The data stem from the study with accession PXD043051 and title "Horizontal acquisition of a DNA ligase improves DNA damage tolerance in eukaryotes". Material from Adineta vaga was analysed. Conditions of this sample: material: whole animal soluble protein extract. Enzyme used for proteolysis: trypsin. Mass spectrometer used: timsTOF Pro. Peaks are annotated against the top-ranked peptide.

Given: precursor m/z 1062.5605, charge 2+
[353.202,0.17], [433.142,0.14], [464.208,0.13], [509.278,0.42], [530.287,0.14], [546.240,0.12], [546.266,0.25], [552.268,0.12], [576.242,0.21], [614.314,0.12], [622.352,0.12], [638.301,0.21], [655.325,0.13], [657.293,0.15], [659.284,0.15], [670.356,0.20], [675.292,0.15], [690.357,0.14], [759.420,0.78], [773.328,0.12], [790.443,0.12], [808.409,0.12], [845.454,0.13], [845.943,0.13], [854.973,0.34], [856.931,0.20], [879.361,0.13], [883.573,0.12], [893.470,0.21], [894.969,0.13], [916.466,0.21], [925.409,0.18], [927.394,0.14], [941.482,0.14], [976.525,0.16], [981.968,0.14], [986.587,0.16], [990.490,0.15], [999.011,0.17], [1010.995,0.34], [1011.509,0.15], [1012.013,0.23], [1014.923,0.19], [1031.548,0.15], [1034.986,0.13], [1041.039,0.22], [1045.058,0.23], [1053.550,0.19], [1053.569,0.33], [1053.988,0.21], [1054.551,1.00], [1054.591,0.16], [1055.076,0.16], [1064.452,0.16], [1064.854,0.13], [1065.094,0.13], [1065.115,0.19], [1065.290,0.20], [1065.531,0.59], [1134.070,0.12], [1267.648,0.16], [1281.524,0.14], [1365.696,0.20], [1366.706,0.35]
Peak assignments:
509.278	y4
622.352	y5
759.420	y6
546.240	b5
925.409	b8
1365.696	b12
845.454	y14-H2O++
845.943	y14-NH3++
1053.550	parent-H2O++
Putative IDs:
1) STIDEQNHTILIHLTNFK - highly likely
Mods: none | Formula: C94H150N26O30 | Theoretical neutral mass: 2123.1011 Da | Precursor error: +2.5 ppm | Cleavages seen: 5 of 17 | Precursor neutral mass: 2123.106 Da